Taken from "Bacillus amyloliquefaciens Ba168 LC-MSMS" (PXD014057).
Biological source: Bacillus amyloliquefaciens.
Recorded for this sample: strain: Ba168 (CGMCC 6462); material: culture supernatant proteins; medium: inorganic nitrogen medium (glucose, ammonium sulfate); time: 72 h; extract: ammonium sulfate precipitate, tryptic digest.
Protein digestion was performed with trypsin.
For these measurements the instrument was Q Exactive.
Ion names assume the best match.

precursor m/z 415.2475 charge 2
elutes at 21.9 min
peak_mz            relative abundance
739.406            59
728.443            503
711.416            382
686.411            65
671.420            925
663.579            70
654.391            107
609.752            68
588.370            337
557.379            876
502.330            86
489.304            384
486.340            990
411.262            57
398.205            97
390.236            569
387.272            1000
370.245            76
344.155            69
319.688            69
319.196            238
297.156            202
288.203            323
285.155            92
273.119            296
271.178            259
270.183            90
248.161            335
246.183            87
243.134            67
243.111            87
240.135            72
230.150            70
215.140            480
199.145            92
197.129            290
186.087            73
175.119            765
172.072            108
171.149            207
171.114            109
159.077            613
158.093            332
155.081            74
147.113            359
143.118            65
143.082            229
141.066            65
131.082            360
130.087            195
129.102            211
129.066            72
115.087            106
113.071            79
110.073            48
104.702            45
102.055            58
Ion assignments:
175.119: y_1 +R
288.203: y_2 +L
387.272: y_3 +V
486.340: y_4 +V
557.379: y_5 +A
671.420: y_6 +N
728.443: y_7 +G
159.077: b_2 +TG
273.119: b_3 +N
344.155: b_4 +A
158.093: y_1-NH3
271.178: y_2-NH3
370.245: y_3-NH3
654.391: y_6-NH3
711.416: y_7-NH3
141.066: b_2-H2O
131.082: a_2
143.118: internal AV-CO
171.114: internal AV
171.149: internal VV-CO
172.072: internal GN
186.087: internal NA
199.145: internal VV
243.111: internal GNA
270.183: internal AVV
285.155: internal NAV
First choice: TGNAVVLR - confident
Modified residues: none | Elemental formula: C35H64N12O11 | Calculated monoisotopic mass: 828.4818 Da | Error: -1.6 ppm | Cleavages seen: 7 of 7 | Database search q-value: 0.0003 | Observed mass: 828.480 Da